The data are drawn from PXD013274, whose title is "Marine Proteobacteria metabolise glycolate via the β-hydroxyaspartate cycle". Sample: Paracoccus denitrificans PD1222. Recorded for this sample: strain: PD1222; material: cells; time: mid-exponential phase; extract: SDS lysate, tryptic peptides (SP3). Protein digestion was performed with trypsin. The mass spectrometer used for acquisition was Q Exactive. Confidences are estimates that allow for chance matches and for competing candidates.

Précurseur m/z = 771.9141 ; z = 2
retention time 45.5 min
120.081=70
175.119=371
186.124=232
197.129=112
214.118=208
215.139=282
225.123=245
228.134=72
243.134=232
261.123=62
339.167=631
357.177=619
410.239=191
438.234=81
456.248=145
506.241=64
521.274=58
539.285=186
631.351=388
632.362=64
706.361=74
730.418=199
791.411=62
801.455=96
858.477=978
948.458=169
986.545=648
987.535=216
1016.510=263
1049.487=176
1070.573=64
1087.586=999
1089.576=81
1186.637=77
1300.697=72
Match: ELNVTQGAVSQQIR
Posterior probability: 99%
Mods: none | Calculated mass: 1541.8162 Da | Precursor error: -1.6 ppm | Share of listed intensity explained: 80% | Backbone bonds with an ion: 9 of 13 | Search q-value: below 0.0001 | Organism: Paracoccus denitrificans | Observed mass: 1541.814 Da | Order not shown by the fragments: E1-L2, S10-I13
Matched peaks:
mz,ion
1087.586,y10
858.477,y8
986.545,y9
339.167,b3-H2O
357.177,b3
631.351,y5
175.119,y1
215.139,a2
225.123,b2-H2O
186.124,int. NV-CO
243.134,b2
214.118,int. NV
730.418,y6
539.285,b5-H2O
456.248,b4
801.455,y7
438.234,b4-H2O
228.134,int. LN
1300.697,y12
1070.573,y10-NH3